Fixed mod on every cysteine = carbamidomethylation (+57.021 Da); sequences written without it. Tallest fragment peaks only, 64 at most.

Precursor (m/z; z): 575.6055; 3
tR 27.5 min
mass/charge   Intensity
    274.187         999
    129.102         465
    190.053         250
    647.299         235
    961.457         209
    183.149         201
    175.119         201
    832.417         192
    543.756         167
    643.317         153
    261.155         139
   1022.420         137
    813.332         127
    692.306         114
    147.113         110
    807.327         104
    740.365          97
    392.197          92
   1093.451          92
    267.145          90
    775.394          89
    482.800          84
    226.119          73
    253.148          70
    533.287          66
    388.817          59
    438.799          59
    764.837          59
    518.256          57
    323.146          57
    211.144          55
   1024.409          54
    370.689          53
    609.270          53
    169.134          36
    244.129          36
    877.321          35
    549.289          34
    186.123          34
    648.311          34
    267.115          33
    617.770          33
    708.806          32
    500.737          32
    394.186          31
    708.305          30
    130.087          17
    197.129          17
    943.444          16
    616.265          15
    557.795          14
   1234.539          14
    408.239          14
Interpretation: VPLGQHASQDGQDMNK
Est. probability: 0.99
Also possible: -
Modifications: none
Intensity explained: 27%
Bond coverage: 9 of 15
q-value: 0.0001
Order not fixed by the main ion series: V1-P2, G4-H6, S8-Q9, G11-D13
What each peak is:
- y1, 147.113
- y2, 261.155
- y3, 392.197
- y6, 692.306
- y7, 807.327
- y9, 1022.420
- y10, 1093.451
- y13++, 708.305
- y14++, 764.837
- b2, 197.129
- y1-H2O, 129.102
- y1-NH3, 130.087
- y2-NH3, 244.129
- a2, 169.134
- y13++ iso1, 708.806

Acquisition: The sample material stems from Arabidopsis thaliana. Recorded for this sample: strain: Col-0; material: roots; treatment: naphthyl acetic acid; dose: 5 µM; time: 3 days after treatment (17 days growth); medium: 0.3x Murashige and Skoog, 1% sucrose, liquid; extract: anti-GFP co-immunoprecipitation of crosslinked microsomes. Digestion of the proteins employed trypsin. Data acquired on Q Exactive.